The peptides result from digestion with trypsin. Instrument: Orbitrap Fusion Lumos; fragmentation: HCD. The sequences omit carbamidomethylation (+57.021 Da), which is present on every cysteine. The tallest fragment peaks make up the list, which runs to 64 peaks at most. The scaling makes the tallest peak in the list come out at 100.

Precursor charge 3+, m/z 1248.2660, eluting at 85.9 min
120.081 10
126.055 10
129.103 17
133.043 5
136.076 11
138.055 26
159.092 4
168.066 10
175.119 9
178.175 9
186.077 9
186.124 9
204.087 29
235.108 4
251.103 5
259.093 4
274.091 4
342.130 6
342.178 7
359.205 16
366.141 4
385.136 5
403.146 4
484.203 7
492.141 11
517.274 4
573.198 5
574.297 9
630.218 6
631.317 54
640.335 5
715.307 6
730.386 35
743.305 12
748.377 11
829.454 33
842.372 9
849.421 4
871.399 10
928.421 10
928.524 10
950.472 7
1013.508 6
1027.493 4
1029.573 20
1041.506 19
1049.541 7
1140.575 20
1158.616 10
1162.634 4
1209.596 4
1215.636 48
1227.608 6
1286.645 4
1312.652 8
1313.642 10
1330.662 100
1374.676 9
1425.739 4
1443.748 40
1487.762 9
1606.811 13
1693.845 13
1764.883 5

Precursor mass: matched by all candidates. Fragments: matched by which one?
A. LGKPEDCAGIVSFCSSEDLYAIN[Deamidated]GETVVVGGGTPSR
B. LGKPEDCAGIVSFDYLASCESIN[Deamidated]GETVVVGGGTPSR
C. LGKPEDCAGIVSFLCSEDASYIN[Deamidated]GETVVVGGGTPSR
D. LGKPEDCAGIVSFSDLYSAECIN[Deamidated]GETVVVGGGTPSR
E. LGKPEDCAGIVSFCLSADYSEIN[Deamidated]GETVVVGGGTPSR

C, which is LGKPEDCAGIVSFLCSEDASYIN[Deamidated]GETVVVGGGTPSR.

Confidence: 99%
Matched peaks: 120.08 imm(F) | 133.04 imm(C(cam)) | 136.08 imm(Y) | 175.12 y1 | 186.12 int. GK | 235.11 int. SF | 251.10 int. SY | 342.13 int. PED | 342.18 y3-NH3 | 359.21 y3 | 403.15 int. SEDA | 492.14 int. CSED | 517.27 y5 | 573.20 int. PEDCA | 574.30 y6 | 630.22 int. PEDCAG | 631.32 y7 | 640.34 b6 | 730.39 y8 | 829.45 y9 | 871.40 b8 | 928.42 b9 | 928.52 y10 | 1013.51 a10 | 1029.57 y11 | 1041.51 b10 | 1140.58 b11 | 1158.62 y12 | 1209.60 b12-H2O | 1215.64 y13 | 1227.61 b12 | 1312.65 y14-H2O | 1313.64 y14-NH3 | 1330.66 y14 | 1374.68 b13 | 1425.74 y15-H2O | 1443.75 y15 | 1487.76 b14 | 1606.81 y16 | 1693.85 y17 | 1764.88 y18